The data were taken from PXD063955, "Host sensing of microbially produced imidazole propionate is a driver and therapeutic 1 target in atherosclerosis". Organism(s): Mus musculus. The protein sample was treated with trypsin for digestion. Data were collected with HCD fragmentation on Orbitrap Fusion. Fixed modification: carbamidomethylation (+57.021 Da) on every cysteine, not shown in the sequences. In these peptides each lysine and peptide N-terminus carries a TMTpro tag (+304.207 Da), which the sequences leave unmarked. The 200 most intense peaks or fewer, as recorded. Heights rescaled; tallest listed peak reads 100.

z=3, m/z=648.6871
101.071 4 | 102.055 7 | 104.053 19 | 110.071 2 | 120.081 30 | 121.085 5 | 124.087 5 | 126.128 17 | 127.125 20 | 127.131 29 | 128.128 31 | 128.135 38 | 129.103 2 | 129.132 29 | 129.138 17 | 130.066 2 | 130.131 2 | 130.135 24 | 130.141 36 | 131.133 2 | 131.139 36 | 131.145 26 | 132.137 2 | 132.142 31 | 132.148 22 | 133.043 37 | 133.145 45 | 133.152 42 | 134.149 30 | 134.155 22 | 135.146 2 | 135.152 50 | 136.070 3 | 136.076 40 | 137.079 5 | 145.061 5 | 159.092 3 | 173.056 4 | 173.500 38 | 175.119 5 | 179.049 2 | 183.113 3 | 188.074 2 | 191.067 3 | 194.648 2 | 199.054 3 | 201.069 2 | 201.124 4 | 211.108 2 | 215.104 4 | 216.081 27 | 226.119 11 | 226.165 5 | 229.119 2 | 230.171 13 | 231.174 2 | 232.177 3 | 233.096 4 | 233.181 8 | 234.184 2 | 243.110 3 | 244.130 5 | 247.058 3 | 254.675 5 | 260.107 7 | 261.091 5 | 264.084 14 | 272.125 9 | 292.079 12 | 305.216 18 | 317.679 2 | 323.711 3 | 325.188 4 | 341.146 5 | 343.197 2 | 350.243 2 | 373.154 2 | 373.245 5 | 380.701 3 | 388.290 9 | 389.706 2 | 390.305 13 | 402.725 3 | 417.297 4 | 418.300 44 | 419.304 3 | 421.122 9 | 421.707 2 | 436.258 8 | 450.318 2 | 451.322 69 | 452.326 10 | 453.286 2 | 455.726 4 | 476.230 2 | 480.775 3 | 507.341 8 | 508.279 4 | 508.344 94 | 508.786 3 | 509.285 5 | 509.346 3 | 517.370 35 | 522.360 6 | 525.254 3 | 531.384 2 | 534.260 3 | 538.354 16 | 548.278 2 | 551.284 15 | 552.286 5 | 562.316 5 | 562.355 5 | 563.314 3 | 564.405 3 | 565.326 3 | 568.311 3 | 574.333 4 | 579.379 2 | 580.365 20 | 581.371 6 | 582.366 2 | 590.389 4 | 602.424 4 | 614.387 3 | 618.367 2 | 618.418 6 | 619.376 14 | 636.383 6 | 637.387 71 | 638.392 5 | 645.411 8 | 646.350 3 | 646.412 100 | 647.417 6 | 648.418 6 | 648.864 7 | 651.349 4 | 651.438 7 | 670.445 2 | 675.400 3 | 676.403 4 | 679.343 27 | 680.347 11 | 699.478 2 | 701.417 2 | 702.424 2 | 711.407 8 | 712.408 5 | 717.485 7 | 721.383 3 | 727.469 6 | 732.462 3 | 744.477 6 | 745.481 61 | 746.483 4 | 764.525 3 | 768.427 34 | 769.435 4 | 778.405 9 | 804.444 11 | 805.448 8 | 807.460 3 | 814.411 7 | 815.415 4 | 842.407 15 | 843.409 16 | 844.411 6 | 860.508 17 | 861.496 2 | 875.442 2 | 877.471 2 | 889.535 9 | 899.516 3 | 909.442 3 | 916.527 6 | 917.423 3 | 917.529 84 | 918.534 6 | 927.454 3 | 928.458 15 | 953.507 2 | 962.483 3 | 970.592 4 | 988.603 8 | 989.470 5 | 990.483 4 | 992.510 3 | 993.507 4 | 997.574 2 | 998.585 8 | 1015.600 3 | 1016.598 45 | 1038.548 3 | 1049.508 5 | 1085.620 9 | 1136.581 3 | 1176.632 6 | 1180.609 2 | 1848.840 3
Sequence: IVEVN(+0.98)GVCMEGK (very strong)
Molecular formula: C71[13C]14H144N16[15N]4O26S2
Cleavages seen: 11 of 11
Protein match: Na(+)/H(+) exchange regulatory cofactor NHE-RF1 (Nherf1, P70441)
Position in protein: 194-205
Neutral mass: 1943.039 Da
Residues whose order the peaks leave open: none
Annotation:
m/z 102.06: E immonium
m/z 104.05: M immonium
m/z 126.13: reporter
m/z 127.13: reporter
m/z 127.13: reporter
m/z 128.13: reporter
m/z 128.14: reporter
m/z 129.13: reporter
m/z 129.14: reporter
m/z 130.13: reporter
m/z 130.14: reporter
m/z 130.14: reporter
m/z 131.13: reporter
m/z 131.14: reporter
m/z 131.15: reporter
m/z 132.14: reporter
m/z 132.14: reporter
m/z 132.15: reporter
m/z 133.04: C(cam) immonium
m/z 133.15: reporter
m/z 133.15: reporter
m/z 134.15: reporter
m/z 134.16: reporter
m/z 135.15: reporter
m/z 135.15: reporter
m/z 145.06: internal N(+0.98)G-CO
m/z 173.06: internal N(+0.98)G
m/z 201.12: internal VE-CO
m/z 211.11: internal VE-H2O
m/z 215.10: internal VN(+0.98)
m/z 226.17: y1++
m/z 229.12: internal VE
m/z 233.10: internal ME-CO
m/z 254.68: y2++
m/z 260.11: internal VC
m/z 261.09: internal ME
m/z 264.08: internal CM-CO
m/z 272.13: internal VN(+0.98)G
m/z 292.08: internal CM
m/z 305.22: whole tag
m/z 390.31: a1
m/z 418.30: b1
m/z 419.30: b1 isotope
m/z 421.12: internal CME
m/z 451.32: y1
m/z 452.33: y1 isotope
m/z 455.73: y5-H2O++
m/z 508.34: y2
m/z 509.35: y2 isotope
m/z 517.37: b2
m/z 534.26: y7-NH3++
m/z 618.42: a3
m/z 619.38: y3-H2O
m/z 637.39: y3
m/z 638.39: y3 isotope
m/z 646.41: b3
m/z 647.42: b3 isotope
m/z 717.49: a4
m/z 727.47: b4-H2O
m/z 745.48: b4
m/z 746.48: b4 isotope
m/z 768.43: y4
m/z 769.44: y4 isotope
m/z 860.51: b5
m/z 889.54: a6
m/z 899.52: b6-H2O
m/z 917.53: b6
m/z 918.53: b6 isotope
m/z 928.46: y5
m/z 988.60: a7
m/z 998.59: b7-H2O
m/z 1016.60: b7
m/z 1176.63: b8